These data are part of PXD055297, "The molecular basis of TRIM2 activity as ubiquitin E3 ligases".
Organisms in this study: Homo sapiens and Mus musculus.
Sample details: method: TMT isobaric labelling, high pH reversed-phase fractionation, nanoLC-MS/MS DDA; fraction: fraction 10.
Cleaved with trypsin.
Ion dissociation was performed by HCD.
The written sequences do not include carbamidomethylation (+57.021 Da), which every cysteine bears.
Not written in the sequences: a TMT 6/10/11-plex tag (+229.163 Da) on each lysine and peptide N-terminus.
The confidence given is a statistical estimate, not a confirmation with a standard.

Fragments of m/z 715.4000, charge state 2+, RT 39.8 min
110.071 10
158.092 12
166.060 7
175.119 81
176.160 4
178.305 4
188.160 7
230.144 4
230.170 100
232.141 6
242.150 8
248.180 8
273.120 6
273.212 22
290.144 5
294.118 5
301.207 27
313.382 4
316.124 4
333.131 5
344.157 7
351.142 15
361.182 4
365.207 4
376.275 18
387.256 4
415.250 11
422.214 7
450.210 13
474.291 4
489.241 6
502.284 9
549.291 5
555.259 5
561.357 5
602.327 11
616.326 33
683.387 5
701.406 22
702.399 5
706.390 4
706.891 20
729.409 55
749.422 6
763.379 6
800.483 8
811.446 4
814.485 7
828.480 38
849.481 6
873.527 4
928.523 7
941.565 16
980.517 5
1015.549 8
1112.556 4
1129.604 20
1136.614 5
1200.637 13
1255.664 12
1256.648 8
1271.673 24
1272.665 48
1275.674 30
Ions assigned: y1 +R 175.119, y2 +D 290.144, y3 +A 361.182, y4 +Q 489.241, y5 +L 602.327, y7 +LV 814.485, y8 +N 928.523, y9 +S 1015.549, y10 +N 1129.604, b1 +A 301.207, b2 +N 415.250, b3 +S 502.284, b4 +N 616.326, b5 +L 729.409, b6 +V 828.480, b7 +L 941.565, y1-NH3 158.092, y2-NH3 273.120, y3-NH3 344.157, y6-H2O 683.387, y10-NH3 1112.556, b6-NH3 811.446, a1 273.212, a2 387.256, a3 474.291, a6 800.483, precursor-H2O(2+) 706.390, precursor-NH3(2+) 706.891, internal LQ 242.150, internal NSN 316.124, tag ion 230.170
Match: ANSNLVLQADR
Posterior probability: 99%
Chemical formula: C57[13C]4H105N18[15N]O20 | Mass error: -2.3 ppm | Intensity explained: 63% | Backbone bonds with an ion: 10 of 10